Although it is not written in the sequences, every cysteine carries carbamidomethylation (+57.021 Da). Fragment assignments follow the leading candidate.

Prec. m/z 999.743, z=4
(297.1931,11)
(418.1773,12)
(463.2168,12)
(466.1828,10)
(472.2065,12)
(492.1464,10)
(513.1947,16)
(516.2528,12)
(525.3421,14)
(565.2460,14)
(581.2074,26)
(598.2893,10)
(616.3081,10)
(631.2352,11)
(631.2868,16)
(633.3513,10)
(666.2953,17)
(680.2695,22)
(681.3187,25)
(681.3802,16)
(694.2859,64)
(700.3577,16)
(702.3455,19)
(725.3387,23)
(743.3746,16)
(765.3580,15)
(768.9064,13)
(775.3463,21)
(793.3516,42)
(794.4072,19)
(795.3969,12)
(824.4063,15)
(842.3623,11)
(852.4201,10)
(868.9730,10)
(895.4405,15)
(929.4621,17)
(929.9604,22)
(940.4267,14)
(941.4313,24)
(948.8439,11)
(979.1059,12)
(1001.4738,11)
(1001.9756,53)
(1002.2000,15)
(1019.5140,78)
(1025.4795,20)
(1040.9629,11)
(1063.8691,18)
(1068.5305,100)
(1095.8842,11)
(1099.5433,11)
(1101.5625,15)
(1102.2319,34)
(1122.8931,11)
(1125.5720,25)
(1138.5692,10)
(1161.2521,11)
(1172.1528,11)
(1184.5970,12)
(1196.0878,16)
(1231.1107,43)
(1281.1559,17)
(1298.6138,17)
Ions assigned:
y5	725.3387
y6 +V	824.4063
y7 +A	895.4405
y16(2+)	929.4621
y20(2+)	1138.5692
y22(2+) +AN	1231.1107
y29(3+)	1019.5140
y30(3+) +F	1068.5305
y31(3+) +V	1101.5625
b4	463.2168
b6 +CA	694.2859
b7 +V	793.3516
b8 +F	940.4267
b7-18	775.3463
a7	765.3580
internal-SCAV	418.1773
internal-PHIPVH	681.3802
y16(2+)+i	929.9604
Candidate: LDFSCAVFGPDGGLVANAPHIPVHLGAMQEAVQYQMR
Certainty: fairly high
Mods: only the fixed ones
Backbone bonds with an ion: 10 of 36
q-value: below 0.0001
Residues the ladder does not order: L1-S4, C5-A6, G9-V15, A16-N17, A18-I21, P22-E30, Q33-R37

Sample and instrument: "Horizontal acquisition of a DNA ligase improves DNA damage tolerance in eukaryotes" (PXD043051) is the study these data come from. Derived from Adineta vaga. The sample: material: whole animal soluble protein extract. Digestion: trypsin. Instrument: timsTOF Pro.